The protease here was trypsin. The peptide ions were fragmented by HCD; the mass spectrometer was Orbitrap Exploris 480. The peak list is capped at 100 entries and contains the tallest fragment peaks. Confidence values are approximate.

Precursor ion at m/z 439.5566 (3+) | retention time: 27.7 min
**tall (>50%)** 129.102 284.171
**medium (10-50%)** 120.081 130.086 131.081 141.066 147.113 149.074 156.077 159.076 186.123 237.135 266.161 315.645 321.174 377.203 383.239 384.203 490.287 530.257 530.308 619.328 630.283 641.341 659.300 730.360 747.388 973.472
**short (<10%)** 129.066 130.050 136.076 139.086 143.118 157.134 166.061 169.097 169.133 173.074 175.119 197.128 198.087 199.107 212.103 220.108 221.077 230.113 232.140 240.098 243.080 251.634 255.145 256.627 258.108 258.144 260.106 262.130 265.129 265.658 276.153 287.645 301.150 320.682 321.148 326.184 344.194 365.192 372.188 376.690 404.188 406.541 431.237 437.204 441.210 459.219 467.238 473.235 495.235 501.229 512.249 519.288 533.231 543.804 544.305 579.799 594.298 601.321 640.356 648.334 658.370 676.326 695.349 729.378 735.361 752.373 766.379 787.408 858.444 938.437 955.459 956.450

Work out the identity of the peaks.
y1 +K 147.113, y2 +H 284.171, y3 +V 383.239, y4 +F 530.308, y4^2+ 265.658, y5 +Q 658.370, y6 +E 787.408, y7 +A 858.444, y8 +D 973.472, y10^2+ +GK 579.799, b2 +GT 159.076, b4 +GK 344.194, b5 +D 459.219, b5^2+ 230.113, b6 +A 530.257, b7 +E 659.300, y1-H2O 129.102, y1-NH3 130.086, y2-H2O 266.161, y5-NH3 641.341, y5-NH3^2+ 321.174, y8-H2O 955.459, y8-NH3 956.450, b2-H2O 141.066, b3-H2O 198.087, b4-H2O 326.184, b5-H2O 441.210, b6-H2O 512.249, b6-H2O^2+ 256.627, b7-H2O^2+ 321.148, a2 131.081, GK internal 186.123, VH internal 237.135, EQ-H2O internal 240.098, EQ internal 258.108, GKD internal 301.150, GKDA internal 372.188, FVH internal 384.203, immonium F 120.081

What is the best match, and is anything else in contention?
GTGKDAEQFVHK (prob. 99%)

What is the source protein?
Uncharacterized protein (AXG93_3109s1020, A0A176VS93), residues 5 to 16; it is shared, with other genes numbering 1.